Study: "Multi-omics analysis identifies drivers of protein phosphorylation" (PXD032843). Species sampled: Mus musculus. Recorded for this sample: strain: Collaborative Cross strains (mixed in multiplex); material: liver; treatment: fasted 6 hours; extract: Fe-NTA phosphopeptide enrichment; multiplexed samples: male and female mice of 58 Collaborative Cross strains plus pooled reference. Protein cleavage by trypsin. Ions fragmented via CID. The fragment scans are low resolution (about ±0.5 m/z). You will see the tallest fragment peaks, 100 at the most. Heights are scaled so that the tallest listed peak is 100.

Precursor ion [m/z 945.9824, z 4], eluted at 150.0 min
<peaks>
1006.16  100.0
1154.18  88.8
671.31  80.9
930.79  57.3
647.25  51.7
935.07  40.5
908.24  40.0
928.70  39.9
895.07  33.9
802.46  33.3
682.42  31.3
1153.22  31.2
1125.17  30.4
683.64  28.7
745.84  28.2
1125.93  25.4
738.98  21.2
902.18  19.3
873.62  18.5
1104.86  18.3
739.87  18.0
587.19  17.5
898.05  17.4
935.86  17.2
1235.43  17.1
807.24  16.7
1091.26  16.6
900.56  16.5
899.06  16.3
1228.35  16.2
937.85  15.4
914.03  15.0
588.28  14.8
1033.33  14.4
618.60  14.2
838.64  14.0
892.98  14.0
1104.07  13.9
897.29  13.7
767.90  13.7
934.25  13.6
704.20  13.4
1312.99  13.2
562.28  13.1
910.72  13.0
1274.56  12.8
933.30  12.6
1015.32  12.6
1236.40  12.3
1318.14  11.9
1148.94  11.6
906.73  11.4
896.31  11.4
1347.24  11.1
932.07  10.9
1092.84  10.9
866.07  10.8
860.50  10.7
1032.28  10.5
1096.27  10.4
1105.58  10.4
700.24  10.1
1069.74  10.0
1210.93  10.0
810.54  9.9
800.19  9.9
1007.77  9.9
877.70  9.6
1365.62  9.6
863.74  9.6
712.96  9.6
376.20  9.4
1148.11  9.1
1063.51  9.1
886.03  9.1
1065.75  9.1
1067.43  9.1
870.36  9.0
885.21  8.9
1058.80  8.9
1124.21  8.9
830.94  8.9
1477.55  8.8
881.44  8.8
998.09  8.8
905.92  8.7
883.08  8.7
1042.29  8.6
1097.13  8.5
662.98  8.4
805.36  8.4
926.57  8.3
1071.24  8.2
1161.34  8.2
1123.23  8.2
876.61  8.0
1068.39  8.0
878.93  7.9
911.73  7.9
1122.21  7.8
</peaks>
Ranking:
1. (tmt)-FGQAATMEGIGAIGGT(ph)PPAFNRPAPGAEFAPNK(tmt)	probable, 90%
Modifications: a TMT 6/10/11-plex tag on the N-terminus, phosphorylation on T16 and a TMT 6/10/11-plex tag on K33
Formula: C161[13C]8H261N42[15N]2O50PS
Calculated mass: 3779.8901 Da
Error: +2.8 ppm
Backbone bonds with an ion: 8 of 32
Protein match: Non-POU domain-containing octamer-binding protein (Nono, Q99K48)
Protein positions: 437-469
Protein's organism: Mus musculus
Order taken from the database: F1-Q3, A4-A12, T16-P17, P18-F20, N21-A30, P31-N32
Matched peaks: {"376.20": "y1", "562.28": "b3", "587.19": "y3", "682.42": "b12++", "805.36": "b6 or y5", "886.03": "b17-H3PO4++", "935.07": "b17++", "1092.84": "b20++", "1096.27": "y18++", "1153.22": "y20++"}